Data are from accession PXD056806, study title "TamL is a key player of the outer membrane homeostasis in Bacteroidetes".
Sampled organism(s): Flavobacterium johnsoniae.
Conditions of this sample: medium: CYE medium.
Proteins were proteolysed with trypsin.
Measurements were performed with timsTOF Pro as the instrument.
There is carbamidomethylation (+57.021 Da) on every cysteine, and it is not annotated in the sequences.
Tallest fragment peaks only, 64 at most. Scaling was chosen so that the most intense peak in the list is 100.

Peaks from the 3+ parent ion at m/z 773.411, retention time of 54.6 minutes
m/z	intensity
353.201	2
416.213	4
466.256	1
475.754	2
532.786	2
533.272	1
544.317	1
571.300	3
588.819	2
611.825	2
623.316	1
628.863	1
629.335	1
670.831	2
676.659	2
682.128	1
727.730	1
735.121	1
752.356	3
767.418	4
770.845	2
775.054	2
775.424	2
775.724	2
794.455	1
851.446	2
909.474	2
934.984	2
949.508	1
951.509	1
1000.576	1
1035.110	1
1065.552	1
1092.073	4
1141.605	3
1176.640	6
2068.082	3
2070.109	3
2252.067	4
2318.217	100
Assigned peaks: 2318.217 -> prec, 416.213 -> y4, 767.418 -> prec-H2O+++, 752.356 -> b7, 2068.082 -> y19, 571.300 -> y10++, 1141.605 -> y10, 475.754 -> b9++, 775.424 -> y14-NH3++, 629.335 -> b12-NH3++, 727.730 -> y20+++, 794.455 -> y7, 544.317 -> y5, 623.316 -> b6
Match: HITVN[Deamidated]GEVVNIPSYHLKPGDK - 70%; else HITVNGEVVNIPSYHLKPGDK picked at isotope +1 - 10%
Either deamidation, or the instrument picked a heavier isotope.